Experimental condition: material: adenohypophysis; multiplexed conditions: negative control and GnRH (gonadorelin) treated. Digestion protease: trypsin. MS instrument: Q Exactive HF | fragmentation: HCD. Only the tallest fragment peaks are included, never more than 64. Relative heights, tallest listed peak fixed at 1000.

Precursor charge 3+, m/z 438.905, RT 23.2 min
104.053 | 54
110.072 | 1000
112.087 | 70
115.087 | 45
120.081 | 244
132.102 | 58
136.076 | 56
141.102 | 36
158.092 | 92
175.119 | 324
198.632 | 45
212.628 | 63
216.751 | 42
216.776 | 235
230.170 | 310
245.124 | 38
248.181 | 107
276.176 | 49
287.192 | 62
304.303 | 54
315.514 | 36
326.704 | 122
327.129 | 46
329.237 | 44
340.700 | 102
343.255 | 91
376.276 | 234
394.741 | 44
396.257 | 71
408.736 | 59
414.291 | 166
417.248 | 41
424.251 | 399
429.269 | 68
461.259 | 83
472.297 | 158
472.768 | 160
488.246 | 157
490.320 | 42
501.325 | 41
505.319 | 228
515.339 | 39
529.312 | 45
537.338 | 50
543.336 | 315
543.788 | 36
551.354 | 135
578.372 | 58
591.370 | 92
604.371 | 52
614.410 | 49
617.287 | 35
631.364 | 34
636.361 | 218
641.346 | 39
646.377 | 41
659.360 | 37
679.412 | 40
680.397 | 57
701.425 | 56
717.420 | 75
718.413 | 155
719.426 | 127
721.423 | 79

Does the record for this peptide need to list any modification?
Yes. Modification list: a TMT 6/10/11-plex tag on the N-terminus and deamidation on Q8.

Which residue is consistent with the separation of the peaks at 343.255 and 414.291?
Subtraction gives 71.036, which matches the residue mass of alanine (A) (71.037).

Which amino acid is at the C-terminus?
Arginine, symbol R.

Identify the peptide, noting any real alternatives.
[+229.1629]-LAHFEPSQ[+0.9840]R
Assignment confidence: 95%

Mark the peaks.
* 110.072 = imm. H
* 112.087 = imm. R-NH3
* 120.081 = imm. F
* 158.092 = y1-NH3
* 175.119 = y1
* 230.170 = intact tag
* 276.176 = b3(2+)
* 343.255 = b1
* 414.291 = b2
* 488.246 = y4
* 551.354 = b3
* 617.287 = y5
* 680.397 = b4-H2O